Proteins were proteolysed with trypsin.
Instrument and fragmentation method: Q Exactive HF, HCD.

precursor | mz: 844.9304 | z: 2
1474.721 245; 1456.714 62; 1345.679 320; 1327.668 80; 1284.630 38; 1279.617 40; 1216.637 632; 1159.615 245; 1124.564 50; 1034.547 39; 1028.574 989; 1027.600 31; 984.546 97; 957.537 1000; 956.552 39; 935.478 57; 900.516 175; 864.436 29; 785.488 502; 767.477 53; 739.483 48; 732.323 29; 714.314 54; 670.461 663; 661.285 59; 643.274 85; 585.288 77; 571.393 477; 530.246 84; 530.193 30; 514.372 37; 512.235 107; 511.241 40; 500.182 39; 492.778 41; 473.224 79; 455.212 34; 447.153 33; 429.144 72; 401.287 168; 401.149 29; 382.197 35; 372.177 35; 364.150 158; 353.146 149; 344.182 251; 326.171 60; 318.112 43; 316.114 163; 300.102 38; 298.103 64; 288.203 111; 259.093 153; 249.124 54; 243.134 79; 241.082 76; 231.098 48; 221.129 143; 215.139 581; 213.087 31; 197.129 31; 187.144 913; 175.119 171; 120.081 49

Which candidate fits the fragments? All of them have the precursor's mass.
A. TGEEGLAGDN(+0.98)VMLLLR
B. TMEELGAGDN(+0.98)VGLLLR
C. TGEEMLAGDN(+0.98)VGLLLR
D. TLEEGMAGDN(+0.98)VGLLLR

D - TLEEGMAGDN(+0.98)VGLLLR.

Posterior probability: 0.99
Annotation: [(175.119, "y1"), (187.144, "a2"), (197.129, "b2-H2O"), (215.139, "b2"), (231.098, "int. EE-CO"), (241.082, "int. EE-H2O"), (243.134, "int. LE"), (259.093, "int. EE"), (288.203, "y2"), (298.103, "int. EEG-H2O"), (300.102, "int. EGM-H2O"), (316.114, "int. EEG"), (318.112, "int. EGM"), (326.171, "b3-H2O"), (344.182, "b3"), (372.177, "int. LEE"), (401.287, "y3"), (447.153, "int. EEGM"), (455.212, "b4-H2O"), (473.224, "b4"), (512.235, "b5-H2O"), (514.372, "y4"), (530.246, "b5"), (571.393, "y5"), (643.274, "b6-H2O"), (661.285, "b6"), (670.461, "y6"), (714.314, "b7-H2O"), (732.323, "b7"), (785.488, "y7"), (900.516, "y8"), (957.537, "y9"), (1028.574, "y10"), (1159.615, "y11"), (1216.637, "y12"), (1327.668, "y13-H2O"), (1345.679, "y13"), (1456.714, "y14-H2O"), (1474.721, "y14")]